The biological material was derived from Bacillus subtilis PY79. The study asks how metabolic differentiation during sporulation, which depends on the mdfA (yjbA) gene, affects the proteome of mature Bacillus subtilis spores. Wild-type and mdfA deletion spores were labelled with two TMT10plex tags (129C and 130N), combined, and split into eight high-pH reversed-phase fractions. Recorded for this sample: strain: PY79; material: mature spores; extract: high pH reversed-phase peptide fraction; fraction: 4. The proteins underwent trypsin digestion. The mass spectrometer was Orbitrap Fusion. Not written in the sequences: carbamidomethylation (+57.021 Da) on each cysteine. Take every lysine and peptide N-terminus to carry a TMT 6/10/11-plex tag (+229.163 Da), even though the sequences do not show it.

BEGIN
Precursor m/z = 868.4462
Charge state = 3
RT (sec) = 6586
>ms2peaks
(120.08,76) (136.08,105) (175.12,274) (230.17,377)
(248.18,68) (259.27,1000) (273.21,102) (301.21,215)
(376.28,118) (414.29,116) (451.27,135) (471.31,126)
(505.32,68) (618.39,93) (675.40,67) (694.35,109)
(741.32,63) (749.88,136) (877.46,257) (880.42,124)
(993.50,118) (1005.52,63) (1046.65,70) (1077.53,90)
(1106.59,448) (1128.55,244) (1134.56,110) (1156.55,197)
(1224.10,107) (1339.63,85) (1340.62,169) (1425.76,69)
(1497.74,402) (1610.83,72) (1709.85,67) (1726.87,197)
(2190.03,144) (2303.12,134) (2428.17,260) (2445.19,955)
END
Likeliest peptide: ALGFGSDQEILDLIGENEYLR with a sodium ion in place of a proton (+21.982 Da) (unlocalised)
Confidence: highly likely, 90%
Alternative assignments: none close
Measured neutral mass: 2602.317 Da
Matched peaks:
* 120.08 = immonium F
* 136.08 = immonium Y
* 175.12 = y1
* 230.17 = whole tag
* 273.21 = a1
* 301.21 = b1
* 414.29 = b2
* 451.27 = y3
* 471.31 = b3
* 675.40 = b5
* 694.35 = y5
* 877.46 = b7
* 880.42 = y7
* 993.50 = y8
* 1005.52 = b8
* 1106.59 = y9
* 1128.55 = a9
* 1156.55 = b9
* 1497.74 = b12
* 1610.83 = b13
* 1709.85 = y14-NH3
* 1726.87 = y14
* 2190.03 = y19
* 2303.12 = y20